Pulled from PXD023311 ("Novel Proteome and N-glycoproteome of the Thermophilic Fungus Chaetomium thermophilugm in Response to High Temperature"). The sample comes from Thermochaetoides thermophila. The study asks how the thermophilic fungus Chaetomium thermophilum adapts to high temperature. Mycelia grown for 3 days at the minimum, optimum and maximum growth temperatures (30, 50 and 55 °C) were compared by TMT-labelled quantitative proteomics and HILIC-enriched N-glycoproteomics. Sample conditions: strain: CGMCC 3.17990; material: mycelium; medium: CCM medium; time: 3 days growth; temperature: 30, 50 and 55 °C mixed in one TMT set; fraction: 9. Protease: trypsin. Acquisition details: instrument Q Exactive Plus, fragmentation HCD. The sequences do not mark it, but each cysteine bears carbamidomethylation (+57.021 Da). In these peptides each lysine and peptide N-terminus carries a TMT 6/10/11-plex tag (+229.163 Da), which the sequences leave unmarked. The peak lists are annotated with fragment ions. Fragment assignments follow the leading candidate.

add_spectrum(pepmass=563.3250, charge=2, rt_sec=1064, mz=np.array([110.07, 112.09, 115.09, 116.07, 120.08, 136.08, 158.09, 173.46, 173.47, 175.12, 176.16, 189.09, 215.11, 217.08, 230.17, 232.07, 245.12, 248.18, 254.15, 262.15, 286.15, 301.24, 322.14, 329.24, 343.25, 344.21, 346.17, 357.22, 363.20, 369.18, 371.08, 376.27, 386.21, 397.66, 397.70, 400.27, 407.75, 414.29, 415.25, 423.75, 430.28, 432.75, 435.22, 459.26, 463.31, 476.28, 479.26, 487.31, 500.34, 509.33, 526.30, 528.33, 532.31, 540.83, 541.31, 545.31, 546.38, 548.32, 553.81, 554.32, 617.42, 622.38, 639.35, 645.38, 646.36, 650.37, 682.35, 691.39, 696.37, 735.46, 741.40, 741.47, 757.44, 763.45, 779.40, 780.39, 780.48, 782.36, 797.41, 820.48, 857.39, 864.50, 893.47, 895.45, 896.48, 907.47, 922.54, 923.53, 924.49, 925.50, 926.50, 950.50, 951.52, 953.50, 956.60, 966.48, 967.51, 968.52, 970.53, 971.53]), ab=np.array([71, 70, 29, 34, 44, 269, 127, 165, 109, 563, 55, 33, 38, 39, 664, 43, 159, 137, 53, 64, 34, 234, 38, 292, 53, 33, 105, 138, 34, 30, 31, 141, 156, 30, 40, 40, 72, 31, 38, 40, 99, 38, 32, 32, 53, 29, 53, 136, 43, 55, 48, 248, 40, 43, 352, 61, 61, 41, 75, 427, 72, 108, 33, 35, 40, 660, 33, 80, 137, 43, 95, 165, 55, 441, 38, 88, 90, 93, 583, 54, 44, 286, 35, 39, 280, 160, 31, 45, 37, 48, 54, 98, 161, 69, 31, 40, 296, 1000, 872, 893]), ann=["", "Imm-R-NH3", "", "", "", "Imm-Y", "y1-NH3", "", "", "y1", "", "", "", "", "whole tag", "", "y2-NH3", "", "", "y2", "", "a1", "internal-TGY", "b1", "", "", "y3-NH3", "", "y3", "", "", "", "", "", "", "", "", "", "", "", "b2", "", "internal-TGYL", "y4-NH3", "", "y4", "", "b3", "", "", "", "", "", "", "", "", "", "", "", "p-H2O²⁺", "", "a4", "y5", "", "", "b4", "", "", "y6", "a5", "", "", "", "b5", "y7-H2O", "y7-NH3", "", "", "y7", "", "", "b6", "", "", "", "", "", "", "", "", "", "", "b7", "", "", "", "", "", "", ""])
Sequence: VTGYLTSR
Confidence in the match: 99%
Modified residues: only the fixed ones; Chemical formula: C47[13C]4H85N12[15N]O15; Theoretical neutral mass: 1124.6393 Da; Share of listed intensity explained: 43%; Bonds covered: 7 of 7; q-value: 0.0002; Organism: Chaetomium thermophilum